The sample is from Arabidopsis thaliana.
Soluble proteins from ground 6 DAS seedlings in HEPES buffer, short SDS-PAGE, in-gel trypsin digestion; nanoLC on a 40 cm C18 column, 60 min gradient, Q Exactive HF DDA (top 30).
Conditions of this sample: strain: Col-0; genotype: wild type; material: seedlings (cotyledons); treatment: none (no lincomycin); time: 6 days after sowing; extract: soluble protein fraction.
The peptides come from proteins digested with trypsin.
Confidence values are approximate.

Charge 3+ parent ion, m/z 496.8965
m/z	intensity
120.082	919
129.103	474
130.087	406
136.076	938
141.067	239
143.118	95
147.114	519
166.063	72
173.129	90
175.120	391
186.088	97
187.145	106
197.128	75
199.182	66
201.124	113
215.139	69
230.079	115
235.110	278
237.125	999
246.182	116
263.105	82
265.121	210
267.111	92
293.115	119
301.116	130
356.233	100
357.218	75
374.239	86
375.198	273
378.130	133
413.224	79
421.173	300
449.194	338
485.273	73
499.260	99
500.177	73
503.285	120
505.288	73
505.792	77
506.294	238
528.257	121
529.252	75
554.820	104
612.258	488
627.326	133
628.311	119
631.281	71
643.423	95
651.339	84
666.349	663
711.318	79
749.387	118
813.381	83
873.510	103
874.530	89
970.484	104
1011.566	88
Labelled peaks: imm F (120.082) | y1-H2O (129.103) | y1-NH3 (130.087) | imm Y (136.076) | y1 (147.114) | b2 (186.088) | y2 (246.182) | b3 (301.116) | y3-H2O (356.233) | y3-NH3 (357.218) | y3 (374.239) | int. DFD (378.130) | int. YEQ (421.173) | y4-H2O (485.273) | y4 (503.285) | y5 (666.349) | y6-CH4SO (749.387) | y6 (813.381)
Sequence: ANDFDLM(ox)YEQVK 99%
Modifications: oxidation on M7; Theoretical neutral mass: 1487.6602 Da; Intensity explained: 46%; Cleavages seen: 8 of 11; Protein's organism: Arabidopsis thaliana; Measured neutral mass: 1487.668 Da